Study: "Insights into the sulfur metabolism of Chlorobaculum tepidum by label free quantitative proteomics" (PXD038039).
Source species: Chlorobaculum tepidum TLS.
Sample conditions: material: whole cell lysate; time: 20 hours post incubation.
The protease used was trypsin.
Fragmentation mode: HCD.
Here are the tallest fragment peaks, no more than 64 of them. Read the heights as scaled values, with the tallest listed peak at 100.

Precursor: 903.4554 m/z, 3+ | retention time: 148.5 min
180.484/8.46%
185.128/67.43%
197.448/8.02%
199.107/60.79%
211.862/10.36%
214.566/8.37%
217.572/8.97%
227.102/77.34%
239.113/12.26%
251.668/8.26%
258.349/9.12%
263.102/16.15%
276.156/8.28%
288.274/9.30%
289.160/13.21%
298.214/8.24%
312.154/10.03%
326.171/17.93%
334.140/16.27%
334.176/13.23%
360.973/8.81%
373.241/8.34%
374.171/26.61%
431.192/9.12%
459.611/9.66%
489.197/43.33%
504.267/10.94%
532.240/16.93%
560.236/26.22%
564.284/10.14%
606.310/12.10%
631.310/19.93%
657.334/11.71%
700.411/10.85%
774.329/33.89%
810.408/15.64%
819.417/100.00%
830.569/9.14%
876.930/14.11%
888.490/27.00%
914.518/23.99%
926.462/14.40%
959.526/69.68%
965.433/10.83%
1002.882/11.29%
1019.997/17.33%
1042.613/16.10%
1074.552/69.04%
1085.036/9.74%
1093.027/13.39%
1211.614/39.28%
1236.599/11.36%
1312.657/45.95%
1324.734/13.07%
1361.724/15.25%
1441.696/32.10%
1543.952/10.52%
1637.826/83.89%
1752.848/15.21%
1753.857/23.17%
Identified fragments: 185.128 -> b2, 199.107 -> internal-PE-CO, 227.102 -> internal-PE, 239.113 -> internal-TH, 263.102 -> internal-FD, 289.160 -> y2, 298.214 -> b3, 312.154 -> internal-VDP, 326.171 -> internal-PVE, 334.140 -> internal-FDA, 374.171 -> internal-PEF, 489.197 -> internal-PEFD, 560.236 -> internal-PEFDA, 606.310 -> y11^2, 700.411 -> y6, 810.408 -> y15-H2O^2, 819.417 -> y15^2, 876.930 -> y16^2, 888.490 -> y8, 926.462 -> y17^2, 959.526 -> y9, 1074.552 -> y10, 1093.027 -> y20^2, 1211.614 -> y11, 1312.657 -> y12, 1441.696 -> y13, 1637.826 -> y15, 1752.848 -> y16, 1753.857 -> y16 13C
Ranked matches:
* AILPEFDAVDPVETHDASTNALINR: 0.99
Formula: C118H186N32O41 | Monoisotopic mass: 2707.3453 Da | Precursor error: -0.4 ppm | Explained intensity: 72% | Backbone bonds with an ion: 14 of 24 | Source protein: Glucose-6-phosphate isomerase (pgi, Q8KDQ7) | Residues: 516-540 | Species: Chlorobaculum tepidum | Residues the ladder does not order: A1-I2, P4-E5, F6-A8, P11-V12, S18-T19, N20-I23, N24-R25